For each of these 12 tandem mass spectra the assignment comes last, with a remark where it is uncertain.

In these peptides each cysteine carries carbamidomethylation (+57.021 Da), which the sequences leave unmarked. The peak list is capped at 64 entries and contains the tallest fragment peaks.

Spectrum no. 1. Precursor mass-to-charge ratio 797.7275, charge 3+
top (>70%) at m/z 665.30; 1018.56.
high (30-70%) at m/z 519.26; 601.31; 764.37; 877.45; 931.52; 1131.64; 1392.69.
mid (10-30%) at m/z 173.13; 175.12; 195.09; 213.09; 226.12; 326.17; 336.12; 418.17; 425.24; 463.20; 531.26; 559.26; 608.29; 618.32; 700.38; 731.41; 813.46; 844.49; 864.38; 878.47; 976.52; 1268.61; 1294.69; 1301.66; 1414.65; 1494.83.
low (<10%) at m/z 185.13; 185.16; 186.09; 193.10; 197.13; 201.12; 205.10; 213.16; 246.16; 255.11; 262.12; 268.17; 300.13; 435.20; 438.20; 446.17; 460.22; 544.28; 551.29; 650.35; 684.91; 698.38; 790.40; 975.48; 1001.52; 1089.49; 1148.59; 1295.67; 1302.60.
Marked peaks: 175.12 y1; 193.10 a2; 326.17 internal PDL; 336.12 b3; 425.24 internal PDLV; 438.20 internal PQPD; 551.29 internal PQPDL; 601.31 y6-CH4SO; 608.29 y5; 650.35 internal PQPDLV; 665.30 y6; 764.37 y7; 813.46 y8-CH4SO; 864.38 b8; 877.45 y8; 976.52 y9; 1089.49 b10; 1414.65 b13
Peptide call: GYDASQLEPQPDLVIVGNAM[Oxidation]TR as its M+1 isotope, fairly high, 90%
Formula: C102H164N28O36S
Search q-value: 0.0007

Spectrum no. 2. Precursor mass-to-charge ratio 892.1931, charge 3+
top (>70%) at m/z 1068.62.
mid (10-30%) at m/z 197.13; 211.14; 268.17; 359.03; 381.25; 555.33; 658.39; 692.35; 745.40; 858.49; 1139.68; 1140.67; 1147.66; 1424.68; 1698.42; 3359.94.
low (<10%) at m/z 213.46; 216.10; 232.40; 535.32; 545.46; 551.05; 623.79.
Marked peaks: 211.14 internal IP; 268.17 b3; 381.25 b4; 745.40 y7; 858.49 y8; 1068.62 y10
Peptide call: GIPLGLVTNKPTPFVAPLLDALDIAK as its M+1 isotope, low, 60%; else something unlisted, low, 40%

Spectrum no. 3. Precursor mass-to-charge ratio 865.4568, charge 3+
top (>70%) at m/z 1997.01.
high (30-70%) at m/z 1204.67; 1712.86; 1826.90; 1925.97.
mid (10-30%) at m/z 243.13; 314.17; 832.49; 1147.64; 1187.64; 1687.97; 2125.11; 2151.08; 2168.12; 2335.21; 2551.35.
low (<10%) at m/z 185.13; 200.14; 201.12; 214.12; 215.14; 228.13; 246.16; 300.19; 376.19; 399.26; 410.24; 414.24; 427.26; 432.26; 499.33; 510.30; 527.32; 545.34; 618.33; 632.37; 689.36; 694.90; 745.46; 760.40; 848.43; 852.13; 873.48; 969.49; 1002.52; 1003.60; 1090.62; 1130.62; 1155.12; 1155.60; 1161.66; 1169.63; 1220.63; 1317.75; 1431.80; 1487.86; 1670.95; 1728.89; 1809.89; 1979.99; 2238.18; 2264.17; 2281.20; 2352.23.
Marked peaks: 185.13 internal AL; 200.14 internal NI-CO; 214.12 internal VN; 215.14 a2; 228.13 internal NI; 243.13 b2; 314.17 b3; 376.19 y3; 399.26 a4; 427.26 b4; 618.33 y5; 689.36 y6; 760.40 y7; 873.48 y8; 1002.52 y9; 1712.86 y15; 1809.89 y16-NH3; 1826.90 y16; 1925.97 y17; 1979.99 y18-NH3; 1997.01 y18; 2151.08 y19-NH3; 2168.12 y19; 2264.17 y20-NH3; 2281.20 y20; 2335.21 y21-NH3; 2352.23 y21
Peptide call: LEALK[Carbamyl]AVNPNIRDDELAAIESNR, fairly high, 90%
Formula: C109H184N34O39
Precursor mass error: +1.0 ppm
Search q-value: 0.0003

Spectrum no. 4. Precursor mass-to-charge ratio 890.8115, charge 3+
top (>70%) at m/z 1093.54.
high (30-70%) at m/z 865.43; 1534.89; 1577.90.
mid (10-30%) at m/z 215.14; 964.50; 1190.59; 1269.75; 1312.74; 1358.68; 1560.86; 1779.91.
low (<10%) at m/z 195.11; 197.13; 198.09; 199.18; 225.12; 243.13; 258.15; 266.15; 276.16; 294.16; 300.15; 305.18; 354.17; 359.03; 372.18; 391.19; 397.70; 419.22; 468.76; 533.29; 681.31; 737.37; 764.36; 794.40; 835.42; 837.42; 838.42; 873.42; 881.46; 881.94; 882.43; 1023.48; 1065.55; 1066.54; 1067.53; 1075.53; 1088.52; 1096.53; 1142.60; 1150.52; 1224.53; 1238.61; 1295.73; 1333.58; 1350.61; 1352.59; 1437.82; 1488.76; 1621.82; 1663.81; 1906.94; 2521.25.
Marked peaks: 195.11 internal PP; 258.15 y2-H2O; 266.15 internal PPA; 276.16 y2; 300.15 internal DLA; 391.19 y3; 397.70 b7^2; 681.31 b6; 794.40 b7; 865.43 b8; 964.50 b9; 1065.55 a10; 1075.53 b10-H2O; 1093.54 b10; 1190.59 b11; 1295.73 y11-NH3; 1312.74 y11; 1358.68 b13; 1560.86 y14-NH3; 1577.90 y14
Peptide call: TGNRHDLAVEPPAPTVLQK[Carbamyl]LVDEK, very low, 30%; else something unlisted, medium, 70%

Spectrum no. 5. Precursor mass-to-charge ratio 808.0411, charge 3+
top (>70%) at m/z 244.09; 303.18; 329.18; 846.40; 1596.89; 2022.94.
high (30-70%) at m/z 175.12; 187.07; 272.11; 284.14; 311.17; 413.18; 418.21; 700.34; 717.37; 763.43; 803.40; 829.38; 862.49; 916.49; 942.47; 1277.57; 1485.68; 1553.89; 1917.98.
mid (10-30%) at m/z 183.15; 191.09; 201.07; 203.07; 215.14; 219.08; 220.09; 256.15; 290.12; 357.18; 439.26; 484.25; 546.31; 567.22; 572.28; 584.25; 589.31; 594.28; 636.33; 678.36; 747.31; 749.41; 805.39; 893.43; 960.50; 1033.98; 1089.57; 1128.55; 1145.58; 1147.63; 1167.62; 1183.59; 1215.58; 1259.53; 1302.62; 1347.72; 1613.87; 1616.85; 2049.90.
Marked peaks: 175.12 y1; 187.07 b2; 244.09 b3; 303.18 y2; 329.18 a4; 357.18 b4; 413.18 internal PWE; 418.21 y3; 572.28 y4-NH3; 584.25 internal PWEGN; 589.31 y4; 700.34 y5-NH3; 717.37 y5; 829.38 y6-NH3; 846.40 y6; 942.47 y7-NH3; 1128.55 y8-NH3; 1145.58 y8; 1215.58 y9-NH3; 1259.53 b12-H2O; 1302.62 y10-NH3
Peptide call: GEGIPWEGNYSSWLEQK[Carbamyl]DQR, fairly high, 90%
Formula: C106H152N30O36
Precursor mass error: +1.2 ppm
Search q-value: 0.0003

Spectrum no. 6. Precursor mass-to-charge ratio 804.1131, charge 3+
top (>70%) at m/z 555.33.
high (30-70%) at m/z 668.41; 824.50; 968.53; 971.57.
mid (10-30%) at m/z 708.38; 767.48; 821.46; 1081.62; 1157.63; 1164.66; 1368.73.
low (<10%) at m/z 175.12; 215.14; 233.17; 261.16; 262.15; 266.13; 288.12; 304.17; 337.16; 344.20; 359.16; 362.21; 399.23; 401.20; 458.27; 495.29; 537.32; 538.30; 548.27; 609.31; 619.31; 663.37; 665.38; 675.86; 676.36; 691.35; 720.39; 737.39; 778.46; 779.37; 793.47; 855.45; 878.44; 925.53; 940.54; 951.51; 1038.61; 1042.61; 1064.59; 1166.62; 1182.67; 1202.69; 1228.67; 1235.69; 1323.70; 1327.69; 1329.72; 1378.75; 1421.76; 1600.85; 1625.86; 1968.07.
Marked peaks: 175.12 y1; 215.14 internal LT; 233.17 internal IF-CO; 261.16 internal IF; 262.15 y2; 266.13 b3; 288.12 internal TAD; 304.17 internal FGV; 337.16 b4; 344.20 y3-NH3; 359.16 internal TADA; 362.21 internal FLT; 401.20 internal LTAD; 458.27 y4; 537.32 y5-H2O; 538.30 y5-NH3; 555.33 y5; 609.31 b6; 668.41 y6; 675.86 b13-H2O^2; 676.36 b13-NH3^2; 691.35 b7-NH3; 708.38 b7; 720.39 b14^2; 767.48 y7; 793.47 a8; 821.46 b8; 824.50 y8; 940.54 a9; 951.51 b9-NH3; 968.53 b9; 971.57 y9; 1042.61 y10; 1064.59 b10-NH3; 1081.62 b10; 1157.63 y11; 1164.66 b11-H2O; 1182.67 b11; 1228.67 y12; 1235.69 b12-H2O; 1329.72 y13; 1368.73 b13; 1421.76 b14-H2O; 1625.86 b16-H2O
Peptide call: AGHATK[Carbamyl]VIFLTADAFGVLPPVSR, fairly high, 90%
Formula: C111H176N30O30
Precursor mass error: +0.3 ppm
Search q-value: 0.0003

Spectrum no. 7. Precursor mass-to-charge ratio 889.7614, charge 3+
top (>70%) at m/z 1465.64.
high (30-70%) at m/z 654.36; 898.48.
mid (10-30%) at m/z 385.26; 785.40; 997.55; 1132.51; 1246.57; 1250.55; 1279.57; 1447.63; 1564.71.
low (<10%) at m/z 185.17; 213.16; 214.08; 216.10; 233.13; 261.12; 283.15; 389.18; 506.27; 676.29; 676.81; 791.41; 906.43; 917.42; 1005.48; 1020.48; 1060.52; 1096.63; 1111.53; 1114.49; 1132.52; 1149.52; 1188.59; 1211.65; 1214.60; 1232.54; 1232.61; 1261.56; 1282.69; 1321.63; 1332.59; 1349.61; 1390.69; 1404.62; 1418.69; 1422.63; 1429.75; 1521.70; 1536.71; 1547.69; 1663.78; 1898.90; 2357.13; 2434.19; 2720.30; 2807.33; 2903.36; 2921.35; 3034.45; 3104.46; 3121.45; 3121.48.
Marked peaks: 506.27 y4; 791.41 y7; 906.43 y8; 1020.48 y9; 1149.52 y10; 1214.60 b11-H2O; 1232.61 b11; 1246.57 y11; 1390.69 a12; 1418.69 b12
Peptide call: ACYALRPEGITWPENDDGLPSFR as its M+3 isotope, fairly high, 90%
Formula: C118H174N32O37S

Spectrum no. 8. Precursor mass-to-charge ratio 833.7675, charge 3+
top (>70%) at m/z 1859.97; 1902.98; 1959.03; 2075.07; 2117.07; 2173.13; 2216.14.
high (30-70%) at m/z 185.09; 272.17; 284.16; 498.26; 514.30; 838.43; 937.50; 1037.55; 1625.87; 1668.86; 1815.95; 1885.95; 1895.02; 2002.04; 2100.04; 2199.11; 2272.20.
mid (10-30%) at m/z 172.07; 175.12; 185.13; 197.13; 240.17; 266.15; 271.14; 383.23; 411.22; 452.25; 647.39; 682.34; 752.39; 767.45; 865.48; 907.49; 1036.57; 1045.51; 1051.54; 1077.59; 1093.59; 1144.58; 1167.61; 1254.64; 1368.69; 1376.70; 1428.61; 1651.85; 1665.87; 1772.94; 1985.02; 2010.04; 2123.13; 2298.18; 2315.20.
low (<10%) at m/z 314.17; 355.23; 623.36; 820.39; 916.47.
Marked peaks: none
Peptide call: unidentified

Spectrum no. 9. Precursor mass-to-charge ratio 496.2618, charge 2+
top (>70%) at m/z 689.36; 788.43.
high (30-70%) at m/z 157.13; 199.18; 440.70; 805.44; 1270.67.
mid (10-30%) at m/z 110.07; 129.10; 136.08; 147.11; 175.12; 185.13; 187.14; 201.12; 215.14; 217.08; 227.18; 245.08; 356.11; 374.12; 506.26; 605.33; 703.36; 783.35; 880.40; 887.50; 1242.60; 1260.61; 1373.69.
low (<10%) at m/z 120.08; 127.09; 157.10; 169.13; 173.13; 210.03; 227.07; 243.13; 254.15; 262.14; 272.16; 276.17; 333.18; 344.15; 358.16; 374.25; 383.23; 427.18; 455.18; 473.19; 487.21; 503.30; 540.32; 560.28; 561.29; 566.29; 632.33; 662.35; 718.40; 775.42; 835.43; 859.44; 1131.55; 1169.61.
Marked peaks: 175.12 y1; 605.33 y4; 689.36 b6; 718.40 y5
Peptide call: MAALMK[Carbamyl]QR, fairly high, 90%
Formula: C40H74N14O11S2
Precursor mass error: -1.3 ppm
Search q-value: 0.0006

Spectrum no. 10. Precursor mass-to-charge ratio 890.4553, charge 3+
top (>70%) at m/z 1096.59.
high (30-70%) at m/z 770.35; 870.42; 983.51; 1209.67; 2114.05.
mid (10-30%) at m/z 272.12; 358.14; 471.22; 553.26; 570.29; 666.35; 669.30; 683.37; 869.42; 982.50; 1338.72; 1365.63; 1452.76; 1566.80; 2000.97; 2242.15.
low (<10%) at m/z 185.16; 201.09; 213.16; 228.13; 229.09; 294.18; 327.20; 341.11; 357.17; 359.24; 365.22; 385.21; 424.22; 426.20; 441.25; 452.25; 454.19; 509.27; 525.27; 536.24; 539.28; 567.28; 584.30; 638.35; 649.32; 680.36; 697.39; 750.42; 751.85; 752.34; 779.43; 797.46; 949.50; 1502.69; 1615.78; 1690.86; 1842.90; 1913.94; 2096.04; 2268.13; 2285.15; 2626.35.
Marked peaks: 201.09 b2; 272.12 b3; 294.18 y5^2; 359.24 y3; 385.21 b4; 539.28 b5-NH3; 751.85 y13^2; 949.50 y8; 1365.63 y12; 1502.69 y13; 1615.78 y14; 1842.90 y16; 1913.94 y17; 2000.97 y18; 2096.04 y19-H2O; 2114.05 y19; 2268.13 y20-NH3; 2285.15 y20
Peptide call: AEALK[Carbamyl]LSAVQLHGDEDQAYIDALR, fairly high, 90%
Formula: C115H185N33O40
Precursor mass error: -0.6 ppm
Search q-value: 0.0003

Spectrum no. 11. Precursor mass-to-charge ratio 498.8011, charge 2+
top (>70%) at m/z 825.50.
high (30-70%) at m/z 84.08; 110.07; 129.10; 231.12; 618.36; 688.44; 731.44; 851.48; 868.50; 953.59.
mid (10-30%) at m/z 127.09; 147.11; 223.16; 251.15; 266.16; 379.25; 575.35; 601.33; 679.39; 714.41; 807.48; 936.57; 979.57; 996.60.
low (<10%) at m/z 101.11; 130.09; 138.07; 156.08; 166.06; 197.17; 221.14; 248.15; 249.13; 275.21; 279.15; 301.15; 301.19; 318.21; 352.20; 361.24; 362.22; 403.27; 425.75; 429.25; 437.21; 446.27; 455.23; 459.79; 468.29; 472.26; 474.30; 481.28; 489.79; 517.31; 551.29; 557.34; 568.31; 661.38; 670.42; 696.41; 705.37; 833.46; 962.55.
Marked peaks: 84.08 imm. K-NH3; 101.11 a1; 110.07 imm. H; 129.10 y1-H2O; 130.09 y1-NH3; 147.11 y1; 248.15 b2-H2O; 249.13 b2-NH3; 266.16 b2; 301.15 internal TAGA; 301.19 y2-NH3; 318.21 y2; 352.20 internal HIT; 361.24 b3-H2O; 362.22 b3-NH3; 379.25 b3; 425.75 b8^2; 429.25 y4-NH3; 446.27 y4; 489.79 prec-H2O^2; 517.31 y5; 601.33 y6-NH3; 618.36 y6; 661.38 b7-H2O; 679.39 b7; 714.41 y7-NH3; 731.44 y7; 833.46 b8-NH3; 851.48 y8-NH3; 868.50 y8; 996.60 prec
Peptide call: KHITAGAK[Carbamyl]K, fairly high, 90%
Formula: C43H77N15O12
Precursor mass error: +0.0 ppm
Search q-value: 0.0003

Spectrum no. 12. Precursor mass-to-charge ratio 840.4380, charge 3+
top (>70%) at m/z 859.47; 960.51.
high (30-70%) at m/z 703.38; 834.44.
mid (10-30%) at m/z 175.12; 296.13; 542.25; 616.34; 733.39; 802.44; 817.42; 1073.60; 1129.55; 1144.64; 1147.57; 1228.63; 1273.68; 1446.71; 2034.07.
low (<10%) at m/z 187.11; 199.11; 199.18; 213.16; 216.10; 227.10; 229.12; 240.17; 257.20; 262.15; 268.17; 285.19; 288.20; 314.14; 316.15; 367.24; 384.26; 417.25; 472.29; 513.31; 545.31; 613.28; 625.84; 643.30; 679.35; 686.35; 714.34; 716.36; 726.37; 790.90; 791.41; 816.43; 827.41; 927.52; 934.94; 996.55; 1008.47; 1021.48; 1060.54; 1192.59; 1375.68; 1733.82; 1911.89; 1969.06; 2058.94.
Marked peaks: 175.12 y1; 187.11 internal SV; 199.11 internal TP; 213.16 internal IV; 227.10 internal PE; 229.12 internal VE; 257.20 a2; 268.17 b2-NH3; 285.19 b2; 288.20 y2; 296.13 internal PES-H2O; 314.14 internal PES; 316.15 internal ESV; 367.24 b3-NH3; 384.26 b3; 417.25 y3; 513.31 b4; 542.25 internal PESVE; 545.31 y4; 613.28 internal PESVEA; 616.34 y5; 686.35 y6-NH3; 703.38 y6; 716.36 b6-NH3; 733.39 b6; 802.44 y7; 816.43 b7-H2O; 817.42 b7-NH3; 834.44 b7; 859.47 y8; 960.51 y9; 1060.54 b9; 1073.60 y10; 1129.55 b10-H2O; 1144.64 y11; 1147.57 b10; 1228.63 b11-H2O; 1273.68 y12; 1375.68 b12; 1446.71 b13
Peptide call: [Carbamyl]-KIVEGYTPESVEAITGVSAQEIR, fairly high, 85%; else something unlisted, very low, 15%
Formula: C109H179N29O39
Precursor mass error: +0.3 ppm
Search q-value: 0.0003

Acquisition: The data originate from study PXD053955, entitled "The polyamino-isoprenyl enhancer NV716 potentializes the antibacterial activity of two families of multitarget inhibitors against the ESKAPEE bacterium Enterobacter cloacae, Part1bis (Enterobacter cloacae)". Source species: Enterobacter cloacae. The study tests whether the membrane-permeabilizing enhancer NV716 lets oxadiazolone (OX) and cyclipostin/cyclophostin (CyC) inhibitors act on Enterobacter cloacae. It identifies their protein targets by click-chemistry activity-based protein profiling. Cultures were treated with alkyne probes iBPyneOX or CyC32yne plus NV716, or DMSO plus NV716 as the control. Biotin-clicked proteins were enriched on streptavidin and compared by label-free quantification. Peptides were produced with trypsin as the protease. Spectrometer: Q Exactive Plus. Fragments with a clear isotope pattern were recalculated as singly charged ions.